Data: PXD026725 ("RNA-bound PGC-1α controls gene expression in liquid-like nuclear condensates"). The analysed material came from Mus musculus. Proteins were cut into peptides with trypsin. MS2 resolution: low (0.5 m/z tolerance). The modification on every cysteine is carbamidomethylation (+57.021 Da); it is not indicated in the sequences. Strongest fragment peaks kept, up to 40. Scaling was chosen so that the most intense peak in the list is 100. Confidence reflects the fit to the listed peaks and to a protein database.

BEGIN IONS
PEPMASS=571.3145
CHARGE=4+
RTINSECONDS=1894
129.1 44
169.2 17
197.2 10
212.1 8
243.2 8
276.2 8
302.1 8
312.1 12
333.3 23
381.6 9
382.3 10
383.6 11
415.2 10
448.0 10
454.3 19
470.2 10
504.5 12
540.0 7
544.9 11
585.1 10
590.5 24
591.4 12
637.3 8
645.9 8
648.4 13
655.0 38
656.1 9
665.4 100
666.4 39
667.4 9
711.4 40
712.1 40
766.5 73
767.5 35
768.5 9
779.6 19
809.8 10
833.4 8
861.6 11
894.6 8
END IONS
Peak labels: 276.2: y2 or b5(2+); 333.3: y3; 448.0: y8(2+); 454.3: b4; 470.2: y4; 504.5: y9(2+); 540.0: y15(3+); 590.5: y11(2+); 645.9: y12-H2O(2+); 648.4: b6-NH3; 655.0: y12(2+); 665.4: b6; 666.4: b6 iso1; 711.4: y13(2+); 766.5: y7; 767.5: y7 iso1; 809.8: y15(2+); 861.6: b8; 894.6: y8
Plausible peptides:
- ARPEPNPVIEGDLKPAKHGTR, almost certain
Precursor error: -0.1 ppm; Matched intensity: 63%; Protein match: NADH dehydrogenase [ubiquinone] 1 alpha subcomplex subunit 8 (Ndufa8, Q9DCJ5); Protein positions: 146-166; Taxon: Mus musculus